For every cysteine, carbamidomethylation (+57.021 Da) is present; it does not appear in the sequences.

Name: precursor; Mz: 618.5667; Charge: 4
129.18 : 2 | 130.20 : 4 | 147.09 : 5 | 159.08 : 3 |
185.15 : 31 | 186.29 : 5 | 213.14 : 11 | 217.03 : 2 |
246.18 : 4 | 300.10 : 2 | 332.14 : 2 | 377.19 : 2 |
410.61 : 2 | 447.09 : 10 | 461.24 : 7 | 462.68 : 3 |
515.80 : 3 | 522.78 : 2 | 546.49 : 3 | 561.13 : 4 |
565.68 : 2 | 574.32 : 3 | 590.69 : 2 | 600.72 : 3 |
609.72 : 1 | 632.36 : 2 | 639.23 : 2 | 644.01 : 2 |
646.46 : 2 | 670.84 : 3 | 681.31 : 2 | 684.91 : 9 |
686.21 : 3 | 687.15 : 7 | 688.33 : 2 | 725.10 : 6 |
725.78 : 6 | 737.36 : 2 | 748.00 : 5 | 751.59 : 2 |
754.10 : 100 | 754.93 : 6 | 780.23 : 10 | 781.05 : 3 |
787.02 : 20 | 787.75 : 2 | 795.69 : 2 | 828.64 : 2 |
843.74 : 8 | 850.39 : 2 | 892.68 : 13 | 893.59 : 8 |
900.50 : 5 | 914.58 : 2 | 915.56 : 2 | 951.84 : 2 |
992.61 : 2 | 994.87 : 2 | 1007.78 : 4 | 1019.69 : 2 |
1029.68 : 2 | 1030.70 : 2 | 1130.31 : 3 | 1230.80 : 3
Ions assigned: 147.09 y1 | 159.08 immonium W | 185.15 a2 | 213.14 b2 | 246.18 y2 | 447.09 y7²⁺ | 754.10 y20³⁺ | 787.02 y21³⁺ | 892.68 y7 | 893.59 y7 13C | 914.58 b8 | 1130.31 y20²⁺
Candidate sequences:
- IVSDEEIKGELASAHPYAEWVK (confidence 99%)
Mods: none | Chemical formula: C112H171N27O36 | Theoretical neutral mass: 2470.2380 Da | Precursor mass error: -0.1 ppm | Matched intensity: 57% | Backbone bonds with an ion: 6 of 21 | Order taken from the database: S3-K8, G9-H15, P16-W20

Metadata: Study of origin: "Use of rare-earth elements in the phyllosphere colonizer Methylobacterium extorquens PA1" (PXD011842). Derived from Methylorubrum extorquens PA1. Sample conditions: strain: PA1; material: bacterial cells. Digestion of the proteins employed trypsin. MS/MS on Orbitrap Fusion, fragmentation by HCD. Fragments were measured at unit resolution, so match them within 0.5 m/z.